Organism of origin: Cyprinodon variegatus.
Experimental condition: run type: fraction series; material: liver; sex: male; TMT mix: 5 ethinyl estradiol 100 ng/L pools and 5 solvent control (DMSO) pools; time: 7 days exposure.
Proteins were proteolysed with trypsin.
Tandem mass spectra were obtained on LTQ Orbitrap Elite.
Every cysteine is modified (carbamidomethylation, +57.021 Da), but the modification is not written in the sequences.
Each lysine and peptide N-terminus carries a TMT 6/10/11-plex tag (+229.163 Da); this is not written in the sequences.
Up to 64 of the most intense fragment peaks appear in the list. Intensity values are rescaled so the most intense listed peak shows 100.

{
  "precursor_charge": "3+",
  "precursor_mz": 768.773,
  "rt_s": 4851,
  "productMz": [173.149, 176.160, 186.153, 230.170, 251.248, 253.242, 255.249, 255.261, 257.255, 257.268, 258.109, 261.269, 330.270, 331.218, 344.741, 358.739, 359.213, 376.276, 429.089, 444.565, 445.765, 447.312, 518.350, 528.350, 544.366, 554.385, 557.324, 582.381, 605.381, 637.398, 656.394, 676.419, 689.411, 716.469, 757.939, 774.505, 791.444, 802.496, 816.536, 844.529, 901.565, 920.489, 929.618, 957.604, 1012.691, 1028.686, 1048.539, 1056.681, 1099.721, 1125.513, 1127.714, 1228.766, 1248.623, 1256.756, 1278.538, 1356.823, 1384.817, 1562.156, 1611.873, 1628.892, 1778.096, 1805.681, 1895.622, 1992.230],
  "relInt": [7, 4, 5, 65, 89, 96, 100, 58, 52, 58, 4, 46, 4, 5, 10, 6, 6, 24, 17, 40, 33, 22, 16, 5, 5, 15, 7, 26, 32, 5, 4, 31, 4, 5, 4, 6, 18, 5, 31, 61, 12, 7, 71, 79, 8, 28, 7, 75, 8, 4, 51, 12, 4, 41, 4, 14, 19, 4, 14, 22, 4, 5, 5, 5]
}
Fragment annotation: y1 376.276 | y2 447.312 | y3 518.350 | y4 605.381 | y5 676.419 | y6 791.444 | y7 920.489 | y8 1048.539 | y10 1248.623 | b1 359.213 | b2 716.469 | b2++ 358.739 | b3 844.529 | b4 957.604 | b5 1056.681 | b6 1127.714 | b7 1256.756 | b8 1384.817 | b10 1628.892 | b10-NH3 1611.873 | a1 331.218 | a3 816.536 | a4 929.618 | a5 1028.686 | a6 1099.721 | a7 1228.766 | a8 1356.823 | whole tag 230.170
Proposed peptide: EKQLVAEQEDASAAK
Certainty: 0.99
Elemental formula: C91[13C]12H173N22[15N]3O33 | Calculated monoisotopic mass: 2303.2941 Da | Explained intensity: 50%